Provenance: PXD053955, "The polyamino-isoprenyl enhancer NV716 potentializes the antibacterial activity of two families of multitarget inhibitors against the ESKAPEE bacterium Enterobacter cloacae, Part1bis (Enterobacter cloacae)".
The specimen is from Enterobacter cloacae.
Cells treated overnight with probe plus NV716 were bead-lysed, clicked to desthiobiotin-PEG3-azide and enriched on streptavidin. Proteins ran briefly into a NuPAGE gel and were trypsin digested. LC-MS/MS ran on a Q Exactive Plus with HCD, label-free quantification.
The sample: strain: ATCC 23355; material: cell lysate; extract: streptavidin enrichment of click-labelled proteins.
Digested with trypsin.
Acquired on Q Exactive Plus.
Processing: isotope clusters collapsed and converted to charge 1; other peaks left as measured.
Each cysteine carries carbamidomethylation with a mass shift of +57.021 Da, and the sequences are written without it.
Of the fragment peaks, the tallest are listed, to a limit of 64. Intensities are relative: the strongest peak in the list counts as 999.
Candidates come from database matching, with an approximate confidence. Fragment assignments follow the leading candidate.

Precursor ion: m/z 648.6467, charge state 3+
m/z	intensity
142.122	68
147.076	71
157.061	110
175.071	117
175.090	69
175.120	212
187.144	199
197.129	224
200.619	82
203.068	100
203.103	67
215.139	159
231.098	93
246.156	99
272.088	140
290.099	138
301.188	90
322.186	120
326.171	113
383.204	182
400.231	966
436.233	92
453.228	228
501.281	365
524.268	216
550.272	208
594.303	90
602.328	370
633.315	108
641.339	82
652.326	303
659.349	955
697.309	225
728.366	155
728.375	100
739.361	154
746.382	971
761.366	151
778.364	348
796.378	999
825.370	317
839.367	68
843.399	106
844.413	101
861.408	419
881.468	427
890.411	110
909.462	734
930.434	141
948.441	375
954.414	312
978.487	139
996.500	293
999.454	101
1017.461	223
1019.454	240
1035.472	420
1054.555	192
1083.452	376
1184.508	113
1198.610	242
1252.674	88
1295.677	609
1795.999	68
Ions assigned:
mz,ion
175.120,y1 +R
246.156,y2 +A
400.231,y4 +PG
200.619,y4++
501.281,y5 +T
602.328,y6 +T
659.349,y7 +G
746.382,y8 +S
861.408,y9 +D
948.441,y10 +S
1035.472,y11 +S
453.228,b4
524.268,b5 +A
652.326,b6 +Q
739.361,b7 +S
796.378,b8 +G
909.462,b9 +I
996.500,b10 +S
383.204,y4-NH3
641.339,y7-H2O
728.366,y8-H2O
843.399,y9-H2O
930.434,y10-H2O
1017.461,y11-H2O
778.364,b8-H2O
978.487,b10-H2O
175.090,a2
881.468,a9
147.076,internal SS-CO
157.061,internal SS-H2O
175.071,internal SS
203.068,internal SD
203.103,internal TT
272.088,internal SSD-H2O
290.099,internal SSD
322.186,internal LHA
Proposed peptide: AMLHAQSGISSDSGTTPGAR 0.99
Modifications: none; Elemental formula: C78H130N26O30S; Monoisotopic mass: 1942.9167 Da; Precursor error: +0.8 ppm; Backbone bonds with an ion: 15 of 19; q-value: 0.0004